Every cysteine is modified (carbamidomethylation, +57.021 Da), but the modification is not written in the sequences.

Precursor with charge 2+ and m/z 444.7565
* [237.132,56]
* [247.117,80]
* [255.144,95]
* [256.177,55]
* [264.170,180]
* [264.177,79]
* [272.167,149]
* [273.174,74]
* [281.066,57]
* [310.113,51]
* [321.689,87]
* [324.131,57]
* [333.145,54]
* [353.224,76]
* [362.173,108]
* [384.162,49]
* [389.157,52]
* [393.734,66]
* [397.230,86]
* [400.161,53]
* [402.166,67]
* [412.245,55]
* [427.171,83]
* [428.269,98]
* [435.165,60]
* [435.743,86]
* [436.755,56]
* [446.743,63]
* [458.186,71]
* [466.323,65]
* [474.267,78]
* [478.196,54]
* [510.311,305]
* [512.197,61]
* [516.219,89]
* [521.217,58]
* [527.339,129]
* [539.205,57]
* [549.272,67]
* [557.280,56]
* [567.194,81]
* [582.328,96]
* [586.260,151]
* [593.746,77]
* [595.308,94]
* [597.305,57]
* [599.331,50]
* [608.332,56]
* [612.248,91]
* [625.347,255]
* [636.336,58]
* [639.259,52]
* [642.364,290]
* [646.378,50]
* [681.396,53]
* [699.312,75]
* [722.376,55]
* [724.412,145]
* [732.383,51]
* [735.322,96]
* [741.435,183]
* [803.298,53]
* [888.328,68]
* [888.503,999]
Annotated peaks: [(255.144, "y2-17"), (264.177, "y4^2"), (272.167, "y2"), (321.689, "y5^2"), (362.173, "b3"), (428.269, "y3"), (435.743, "parent-18^2"), (510.311, "y4-17"), (527.339, "y4"), (599.331, "b5-18"), (625.347, "y5-17"), (642.364, "y5"), (724.412, "y6-17"), (741.435, "y6"), (888.503, "parent")]
Sequence: FVDVRPR
Confidence in the match: 0.98
Alternatives: -
PTMs: none; Formula: C40H65N13O10; Monoisotopic mass: 887.4977 Da; Mass error: +0.8 ppm; Matched intensity: 47%; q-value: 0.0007; From protein: Outer membrane protein assembly factor BamA (bamA, A0A0H3C9L0); Position in protein: 335-341; Peptide ends: one end was not made by the enzyme; Residues whose order the peaks leave open: P6-R7

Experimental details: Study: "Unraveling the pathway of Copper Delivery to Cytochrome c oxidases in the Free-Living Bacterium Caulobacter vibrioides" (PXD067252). Species: Caulobacter vibrioides NA1000. Recorded for this sample: strain: NA1000; material: whole cells. Protease: trypsin. The experiment used timsTOF Pro as its mass spectrometer.